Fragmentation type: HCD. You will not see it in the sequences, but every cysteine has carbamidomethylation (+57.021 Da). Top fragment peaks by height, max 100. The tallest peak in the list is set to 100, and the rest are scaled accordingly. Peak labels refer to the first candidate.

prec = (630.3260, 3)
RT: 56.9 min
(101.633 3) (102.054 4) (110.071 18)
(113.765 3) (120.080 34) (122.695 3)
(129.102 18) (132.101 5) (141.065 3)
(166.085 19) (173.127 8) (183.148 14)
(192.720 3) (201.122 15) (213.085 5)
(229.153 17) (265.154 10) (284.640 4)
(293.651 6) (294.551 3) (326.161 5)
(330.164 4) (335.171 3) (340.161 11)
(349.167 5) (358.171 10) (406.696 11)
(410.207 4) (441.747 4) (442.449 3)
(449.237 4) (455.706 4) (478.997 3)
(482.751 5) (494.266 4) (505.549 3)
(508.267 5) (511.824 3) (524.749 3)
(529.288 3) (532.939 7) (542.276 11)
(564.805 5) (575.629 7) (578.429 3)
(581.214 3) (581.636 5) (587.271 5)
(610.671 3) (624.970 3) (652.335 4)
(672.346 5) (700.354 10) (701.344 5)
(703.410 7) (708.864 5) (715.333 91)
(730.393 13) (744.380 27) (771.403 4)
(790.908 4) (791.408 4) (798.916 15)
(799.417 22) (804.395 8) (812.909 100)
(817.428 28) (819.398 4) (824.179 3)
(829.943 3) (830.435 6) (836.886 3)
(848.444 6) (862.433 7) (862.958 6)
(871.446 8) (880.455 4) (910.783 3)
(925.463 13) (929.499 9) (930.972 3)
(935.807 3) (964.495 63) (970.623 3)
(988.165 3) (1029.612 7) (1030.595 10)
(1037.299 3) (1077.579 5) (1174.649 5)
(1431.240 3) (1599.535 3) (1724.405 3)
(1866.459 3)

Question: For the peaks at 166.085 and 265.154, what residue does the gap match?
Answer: Taking the difference yields 99.069, in agreement with valine (V), residue mass 99.068.

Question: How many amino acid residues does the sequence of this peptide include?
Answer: It contains 16 residues.

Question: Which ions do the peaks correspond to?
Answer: 812.91 [b14++]; 715.33 [b6+]; 964.50 [y8+]; 120.08 [immonium F]; 817.43 [y7+]; 744.38 [b13++]; 799.42 [y7-H2O+]; 166.09 [y1+]; 110.07 [immonium H]; 730.39 [y6+]; 925.46 [b8+]; 406.70 [b7++]; 358.17 [b6++]; 265.15 [y2+]; 700.35 [b12-NH3++]; 804.40 [b14-NH3++]; 482.75 [y8++]; 213.09 [b2-H2O+]; 708.86 [b12++]; 587.27 [b5+]; 349.17 [b6-H2O++]; 1077.58 [y9+]; 102.05 [a1+]; 880.46 [y15++]; 449.24 [internal IFST]; 829.94 [y14++]

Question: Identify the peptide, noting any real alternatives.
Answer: {"[Acetyl]-STAREQPIFSTRAHVF": "near certain"}

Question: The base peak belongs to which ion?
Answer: It is b14++ at m/z 812.909: the first 14 residues (STAREQPIFSTRAH), charge 2+.

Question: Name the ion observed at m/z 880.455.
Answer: m/z 880.455: y15++, the last 15 residues (TAREQPIFSTRAHVF), charge 2+.

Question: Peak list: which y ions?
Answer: y1, y2, y6, y7, y8, y9, y14 and y15.

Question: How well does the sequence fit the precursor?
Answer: The mass error is -1.6 ppm, as the calculated m/z is 630.3270.